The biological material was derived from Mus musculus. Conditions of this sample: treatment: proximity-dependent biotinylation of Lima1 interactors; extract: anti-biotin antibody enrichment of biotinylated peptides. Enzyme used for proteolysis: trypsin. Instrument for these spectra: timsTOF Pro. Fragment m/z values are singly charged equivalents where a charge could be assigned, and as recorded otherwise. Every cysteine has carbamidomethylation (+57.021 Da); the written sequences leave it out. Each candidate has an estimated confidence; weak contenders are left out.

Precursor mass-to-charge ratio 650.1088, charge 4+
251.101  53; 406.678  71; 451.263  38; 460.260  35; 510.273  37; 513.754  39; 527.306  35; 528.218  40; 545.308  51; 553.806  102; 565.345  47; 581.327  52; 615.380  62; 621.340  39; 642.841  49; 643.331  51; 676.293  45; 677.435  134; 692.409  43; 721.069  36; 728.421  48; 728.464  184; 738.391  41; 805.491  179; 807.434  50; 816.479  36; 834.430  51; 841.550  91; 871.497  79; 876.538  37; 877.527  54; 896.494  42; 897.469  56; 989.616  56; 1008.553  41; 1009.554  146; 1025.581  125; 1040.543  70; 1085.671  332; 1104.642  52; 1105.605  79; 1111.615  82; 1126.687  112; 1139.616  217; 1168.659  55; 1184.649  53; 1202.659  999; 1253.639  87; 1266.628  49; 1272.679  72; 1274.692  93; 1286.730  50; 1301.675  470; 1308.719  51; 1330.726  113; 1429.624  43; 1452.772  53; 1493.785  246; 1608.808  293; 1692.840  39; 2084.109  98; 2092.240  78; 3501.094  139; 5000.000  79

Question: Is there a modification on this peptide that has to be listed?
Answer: No, nothing to report.

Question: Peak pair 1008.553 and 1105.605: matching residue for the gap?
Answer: The difference is 97.052, which corresponds to proline (P), residue mass 97.053.

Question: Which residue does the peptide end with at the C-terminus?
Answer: Arginine, R.

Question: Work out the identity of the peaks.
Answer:
b4	451.263
y4	460.260
b6	677.435
b14-NH3++	738.391
b7	805.491
y9	871.497
b8	876.538
b9	989.616
y10	1008.553
b10	1104.642
y11	1105.605
y12-H2O	1184.649
y12	1202.659
y14	1330.726
y15	1493.785
y16	1608.808

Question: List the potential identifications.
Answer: LLSHLLQALDYGAPPHGGIALGLDR (prob. 99%)

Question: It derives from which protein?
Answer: Aspartate--tRNA ligase, mitochondrial (Dars2, Q8BIP0), residues 562 to 586.